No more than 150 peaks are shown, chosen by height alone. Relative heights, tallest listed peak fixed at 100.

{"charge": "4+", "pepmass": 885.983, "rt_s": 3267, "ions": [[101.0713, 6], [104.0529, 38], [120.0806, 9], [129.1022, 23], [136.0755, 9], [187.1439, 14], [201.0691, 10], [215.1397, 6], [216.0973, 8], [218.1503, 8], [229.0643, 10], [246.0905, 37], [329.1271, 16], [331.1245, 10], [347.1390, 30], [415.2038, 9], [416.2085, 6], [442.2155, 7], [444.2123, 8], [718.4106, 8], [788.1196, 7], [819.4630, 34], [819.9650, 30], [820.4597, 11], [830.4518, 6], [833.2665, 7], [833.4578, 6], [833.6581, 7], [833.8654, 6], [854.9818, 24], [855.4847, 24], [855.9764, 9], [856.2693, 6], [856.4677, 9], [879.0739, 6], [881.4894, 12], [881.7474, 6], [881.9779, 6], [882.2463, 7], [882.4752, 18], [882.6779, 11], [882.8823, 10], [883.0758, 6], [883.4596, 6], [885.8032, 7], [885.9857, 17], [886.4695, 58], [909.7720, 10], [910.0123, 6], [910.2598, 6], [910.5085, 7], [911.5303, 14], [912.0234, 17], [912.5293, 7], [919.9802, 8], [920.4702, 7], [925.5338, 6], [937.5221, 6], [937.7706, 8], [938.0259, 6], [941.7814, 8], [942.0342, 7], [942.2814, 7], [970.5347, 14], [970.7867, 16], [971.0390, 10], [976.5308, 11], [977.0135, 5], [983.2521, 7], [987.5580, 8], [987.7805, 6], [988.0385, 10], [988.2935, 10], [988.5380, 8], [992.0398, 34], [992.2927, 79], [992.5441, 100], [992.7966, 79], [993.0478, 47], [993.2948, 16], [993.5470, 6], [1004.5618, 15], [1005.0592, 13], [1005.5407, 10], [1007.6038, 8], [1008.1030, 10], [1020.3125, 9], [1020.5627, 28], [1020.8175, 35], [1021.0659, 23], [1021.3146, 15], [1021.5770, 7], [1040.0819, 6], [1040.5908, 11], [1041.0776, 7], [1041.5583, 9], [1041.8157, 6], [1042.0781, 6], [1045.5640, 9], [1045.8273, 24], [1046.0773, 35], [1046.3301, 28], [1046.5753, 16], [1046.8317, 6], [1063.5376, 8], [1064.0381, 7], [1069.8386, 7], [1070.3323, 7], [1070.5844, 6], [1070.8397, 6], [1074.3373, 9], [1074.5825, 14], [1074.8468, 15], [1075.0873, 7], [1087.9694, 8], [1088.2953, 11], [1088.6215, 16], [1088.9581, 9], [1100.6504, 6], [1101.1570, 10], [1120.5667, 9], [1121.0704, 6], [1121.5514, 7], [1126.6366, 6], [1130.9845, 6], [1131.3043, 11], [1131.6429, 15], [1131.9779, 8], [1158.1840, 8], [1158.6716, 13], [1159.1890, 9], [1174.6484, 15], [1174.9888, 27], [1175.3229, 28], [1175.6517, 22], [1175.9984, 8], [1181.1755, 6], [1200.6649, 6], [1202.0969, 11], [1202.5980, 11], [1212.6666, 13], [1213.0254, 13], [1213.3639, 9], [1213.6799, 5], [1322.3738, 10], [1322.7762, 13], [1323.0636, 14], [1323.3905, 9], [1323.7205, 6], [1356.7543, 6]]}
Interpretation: KKLPSISLATVYNC[+71.0371]LEALVNHGLVNQVNFER
Probability: 40%
Not ruled out: something else 60%
Ion assignments:
b2(2+)	129.1022
prec(4+)	885.9857
b21-H2O(2+)	1174.6484
y20(2+) 13C	1202.5980
y20(2+)	1202.0969
Imm-Y	136.0755
Imm-F	120.0806
y19(2+)	1120.5667
y16(2+)	919.9802
y18(2+)	1063.5376
y18(2+) 13C	1064.0381
y19(2+) 13C	1121.0704
Imm-Q	101.0713

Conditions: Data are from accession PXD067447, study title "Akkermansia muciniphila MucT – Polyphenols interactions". This sample is of Akkermansia muciniphila ATCC BAA-835 origin. The sample: strain: MucT (ATCC BAA-835); material: cells; medium: basal medium; treatment: vehicle control; time: 21 h. The digesting enzyme was trypsin. Fragmentation by HCD; spectra measured on Orbitrap Exploris 480.